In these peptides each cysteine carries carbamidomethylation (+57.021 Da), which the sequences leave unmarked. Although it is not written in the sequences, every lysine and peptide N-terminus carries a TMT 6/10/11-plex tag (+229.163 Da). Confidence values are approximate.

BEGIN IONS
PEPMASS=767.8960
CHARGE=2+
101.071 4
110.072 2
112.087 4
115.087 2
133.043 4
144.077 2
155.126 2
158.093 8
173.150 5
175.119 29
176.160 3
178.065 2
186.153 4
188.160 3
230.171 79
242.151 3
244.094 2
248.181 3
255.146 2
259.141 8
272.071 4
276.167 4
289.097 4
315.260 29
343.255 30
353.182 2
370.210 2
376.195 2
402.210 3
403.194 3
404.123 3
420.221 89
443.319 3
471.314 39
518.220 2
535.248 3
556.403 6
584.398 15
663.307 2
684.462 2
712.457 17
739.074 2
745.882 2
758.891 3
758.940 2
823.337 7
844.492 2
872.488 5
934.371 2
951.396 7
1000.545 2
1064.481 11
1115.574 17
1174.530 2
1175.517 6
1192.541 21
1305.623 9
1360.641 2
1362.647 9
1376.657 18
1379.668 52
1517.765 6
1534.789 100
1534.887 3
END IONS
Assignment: IQLQCQDGSTR (confidence 99%)
Modified residues: only the fixed ones; Share of listed intensity explained: 80%; Bond coverage: 9 of 10; Protein: Sclerostin domain-containing protein 1 (SOSTDC1, Q6X4U4); Position in protein: 143-153
Identified fragments:
* 101.07 = immonium Q
* 112.09 = immonium R-NH3
* 133.04 = immonium C(cam)
* 158.09 = y1-NH3
* 175.12 = y1
* 230.17 = cleaved tag
* 242.15 = internal QL
* 244.09 = internal QD
* 259.14 = y2-NH3
* 276.17 = y2
* 289.10 = internal QC
* 315.26 = a1
* 343.26 = b1
* 370.21 = internal QLQ
* 402.21 = y4-H2O
* 403.19 = y4-NH3
* 404.12 = internal CQD
* 420.22 = y4
* 443.32 = a2
* 471.31 = b2
* 518.22 = y5-NH3
* 535.25 = y5
* 556.40 = a3
* 584.40 = b3
* 663.31 = y6
* 684.46 = a4
* 712.46 = b4
* 758.89 = parent-H2O++
* 823.34 = y7
* 844.49 = a5
* 872.49 = b5
* 934.37 = y8-NH3
* 951.40 = y8
* 1000.55 = b6
* 1064.48 = y9
* 1115.57 = b7
* 1174.53 = y10-H2O
* 1175.52 = y10-NH3
* 1192.54 = y10
* 1534.79 = parent

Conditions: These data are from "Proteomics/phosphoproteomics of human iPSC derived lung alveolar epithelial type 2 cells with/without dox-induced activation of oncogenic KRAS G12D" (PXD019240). The analysed material came from Homo sapiens. Conditions of this sample: strain: iPSC line with NKX2-1 GFP and SFTPC tdTomato reporters; material: iPSC-derived alveolar epithelial type 2 cells; genotype: doxycycline-inducible KRAS G12D in AAVS1; extract: whole proteome; tmt mix: doxycycline vs vehicle. The digestion used trypsin. The experiment used Q Exactive HF-X as its mass spectrometer. The software merged each recognised isotope cluster into one peak at charge 1.